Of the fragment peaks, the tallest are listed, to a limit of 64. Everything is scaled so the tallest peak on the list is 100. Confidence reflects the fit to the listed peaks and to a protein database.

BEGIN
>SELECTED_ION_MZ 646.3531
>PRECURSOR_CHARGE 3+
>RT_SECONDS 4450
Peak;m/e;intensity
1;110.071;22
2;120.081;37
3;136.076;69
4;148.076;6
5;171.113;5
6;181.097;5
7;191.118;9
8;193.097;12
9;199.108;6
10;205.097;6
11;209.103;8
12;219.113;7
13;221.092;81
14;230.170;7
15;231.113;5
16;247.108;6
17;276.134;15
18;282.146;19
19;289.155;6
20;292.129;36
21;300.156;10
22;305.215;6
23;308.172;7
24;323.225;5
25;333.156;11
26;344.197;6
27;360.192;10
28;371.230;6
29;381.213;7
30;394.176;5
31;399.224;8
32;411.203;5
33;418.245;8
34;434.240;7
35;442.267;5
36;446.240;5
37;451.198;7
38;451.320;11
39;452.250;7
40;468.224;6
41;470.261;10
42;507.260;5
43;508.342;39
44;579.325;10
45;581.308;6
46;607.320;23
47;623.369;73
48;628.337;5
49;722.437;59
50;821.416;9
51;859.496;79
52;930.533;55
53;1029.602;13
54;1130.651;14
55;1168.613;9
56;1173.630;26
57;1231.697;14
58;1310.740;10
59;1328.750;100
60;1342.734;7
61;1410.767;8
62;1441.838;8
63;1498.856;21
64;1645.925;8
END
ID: YGAFGLPTTVAHVDGK[TMTpro]
Certainty: 99%
Modifications: a TMTpro tag on K16
Elemental formula: C83[13C]7H138N20[15N]2O25
Mass error: -0.2 ppm
Taxon: Rattus norvegicus
Residues whose order the peaks leave open: Y1-G2
Annotated peaks:
y1 451.320
y2 508.342
y3 623.369
y4 722.437
y5 859.496
y6 930.533
y7 1029.602
y8 1130.651
y9 1231.697
y10 1328.750
y11 1441.838
y12 1498.856
y13 1645.925
b2 221.092
b3 292.129
y10-H2O 1310.740
a2 193.097
int(GL) 171.113
int(PT-H2O) 181.097
int(AF-CO) 191.118
int(PT) 199.108
int(FG) 205.097
int(AH) 209.103
int(AF) 219.113
int(GAF) 276.134
int(PTT-H2O) 282.146
int(PTT) 300.156
int(VAH) 308.172
int(GAFG) 333.156
int(PTTV) 399.224
int(PTTVA) 470.261
int(PTTVAH) 607.320
imm. H 110.071
imm. F 120.081
imm. Y 136.076
cleaved tag 305.215

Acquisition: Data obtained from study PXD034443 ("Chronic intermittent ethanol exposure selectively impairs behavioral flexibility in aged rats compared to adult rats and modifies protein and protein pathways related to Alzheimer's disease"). Material from Rattus norvegicus was analysed. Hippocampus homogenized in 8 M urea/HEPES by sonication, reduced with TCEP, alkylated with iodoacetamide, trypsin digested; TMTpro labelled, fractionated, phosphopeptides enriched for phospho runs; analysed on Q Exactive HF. The sample: material: hippocampus; time: young adult (8 weeks old at start); tmt mix: ethanol gavage and water gavage rats; fraction: 3. Digest: trypsin. The experiment used Q Exactive HF as its mass spectrometer.